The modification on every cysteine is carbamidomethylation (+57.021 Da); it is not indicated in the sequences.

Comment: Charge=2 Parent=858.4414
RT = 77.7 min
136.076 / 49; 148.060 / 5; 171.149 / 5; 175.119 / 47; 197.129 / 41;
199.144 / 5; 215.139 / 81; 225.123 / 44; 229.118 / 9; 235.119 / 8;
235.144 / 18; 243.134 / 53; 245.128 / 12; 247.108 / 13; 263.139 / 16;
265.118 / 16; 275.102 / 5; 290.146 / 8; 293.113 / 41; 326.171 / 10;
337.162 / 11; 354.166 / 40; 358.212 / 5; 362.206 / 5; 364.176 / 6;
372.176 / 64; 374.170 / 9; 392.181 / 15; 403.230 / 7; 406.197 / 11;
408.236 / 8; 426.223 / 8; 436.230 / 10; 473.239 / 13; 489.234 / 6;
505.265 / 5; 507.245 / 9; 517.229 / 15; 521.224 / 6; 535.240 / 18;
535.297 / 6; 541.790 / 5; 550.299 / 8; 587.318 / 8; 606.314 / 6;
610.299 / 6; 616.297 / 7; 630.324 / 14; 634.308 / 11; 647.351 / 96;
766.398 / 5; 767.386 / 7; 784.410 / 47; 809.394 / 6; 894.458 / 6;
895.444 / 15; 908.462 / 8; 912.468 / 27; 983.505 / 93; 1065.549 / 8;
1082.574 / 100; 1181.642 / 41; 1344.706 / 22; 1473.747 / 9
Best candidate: ELEYVVAQHPFLDR (99%)
Mods: none
Elemental formula: C79H118N20O23
Explained intensity: 90%
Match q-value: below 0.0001
Measured neutral mass: 1714.868 Da
Labelled peaks:
136.076,immonium Y
171.149,internal-VV-28
175.119,y1
199.144,internal-VV
215.139,a2
225.123,b2-18
229.118,internal-LD
235.119,internal-HP
235.144,internal-YV-28
243.134,b2
245.128,internal-PF
263.139,internal-YV
265.118,internal-EY-28
275.102,internal-EY-18
290.146,y2
293.113,internal-EY
337.162,internal-AQH
354.166,b3-18
358.212,internal-PFL
362.206,internal-YVV
372.176,b3
374.170,internal-EYV-18
392.181,internal-EYV
403.230,y3
406.197,internal-LEY
436.230,internal-VAQH
473.239,internal-PFLD
505.265,internal-LEYV
507.245,a4
517.229,b4-18
535.240,b4
541.790,y9^2+
550.299,y4
606.314,a5
616.297,b5-18
630.324,y5-17
634.308,b5
647.351,y5
766.398,y6-18
767.386,y6-17
784.410,y6
894.458,y7-18
895.444,y7-17
912.468,y7
983.505,y8
1065.549,y9-17
1082.574,y9
1181.642,y10
1344.706,y11
1473.747,y12

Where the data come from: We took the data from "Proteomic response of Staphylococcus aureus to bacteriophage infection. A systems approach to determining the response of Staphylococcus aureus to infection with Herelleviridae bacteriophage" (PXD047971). Organism of origin: Staphylococcus aureus. Protease for the digest: trypsin. Mass spectrometer used: Q Exactive HF.